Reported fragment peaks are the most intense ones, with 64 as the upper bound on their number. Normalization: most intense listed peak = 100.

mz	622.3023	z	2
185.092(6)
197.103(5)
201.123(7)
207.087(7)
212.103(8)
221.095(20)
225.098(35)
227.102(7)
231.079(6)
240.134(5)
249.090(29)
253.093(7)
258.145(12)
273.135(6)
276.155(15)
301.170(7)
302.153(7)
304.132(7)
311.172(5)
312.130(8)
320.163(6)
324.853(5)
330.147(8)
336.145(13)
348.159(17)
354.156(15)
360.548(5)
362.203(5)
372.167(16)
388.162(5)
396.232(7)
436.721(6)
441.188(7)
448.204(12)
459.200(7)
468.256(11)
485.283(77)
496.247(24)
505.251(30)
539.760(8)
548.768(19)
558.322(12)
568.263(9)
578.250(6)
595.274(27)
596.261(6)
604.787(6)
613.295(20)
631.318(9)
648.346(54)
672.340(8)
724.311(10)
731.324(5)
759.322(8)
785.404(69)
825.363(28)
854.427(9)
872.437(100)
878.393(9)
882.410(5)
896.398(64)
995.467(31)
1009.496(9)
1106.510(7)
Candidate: FSHSHYPGGVR
Probability: 0.99
PTMs: none
Calculated monoisotopic mass: 1242.5894 Da
Explained intensity: 58%
Cleavages seen: 6 of 10
Neutral mass: 1242.590 Da
Cleavage: one end was not made by the enzyme
Residues the ladder does not order: P7-R11
Fragment assignments:
int(SH-CO): 197.10
int(SH-H2O): 207.09
int(PGG): 212.10
int(SH): 225.10
int(PGGV): 311.17
int(SHS): 312.13
b3-H2O: 354.16
b3: 372.17
int(SHY): 388.16
y8 2+: 436.72
b4-H2O: 441.19
b4: 459.20
y5-NH3: 468.26
y5: 485.28
y9-H2O 2+: 496.25
y9 2+: 505.25
y10-H2O 2+: 539.76
y10 2+: 548.77
a5: 568.26
b5-H2O: 578.25
b5: 596.26
parent-H2O 2+: 613.30
y6-NH3: 631.32
y6: 648.35
a6: 731.32
b6: 759.32
y7: 785.40
y8-H2O: 854.43
y8: 872.44
y9: 1009.50

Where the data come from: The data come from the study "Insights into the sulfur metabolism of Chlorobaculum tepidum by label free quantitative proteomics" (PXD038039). The sample was sourced from Chlorobaculum tepidum TLS. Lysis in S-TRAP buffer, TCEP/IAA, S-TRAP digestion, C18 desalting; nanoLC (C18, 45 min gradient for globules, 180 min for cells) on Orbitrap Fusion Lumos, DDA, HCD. Sample conditions: material: whole cell lysate; time: 20 hours post incubation. The digestion used trypsin. Fragmentation method: HCD.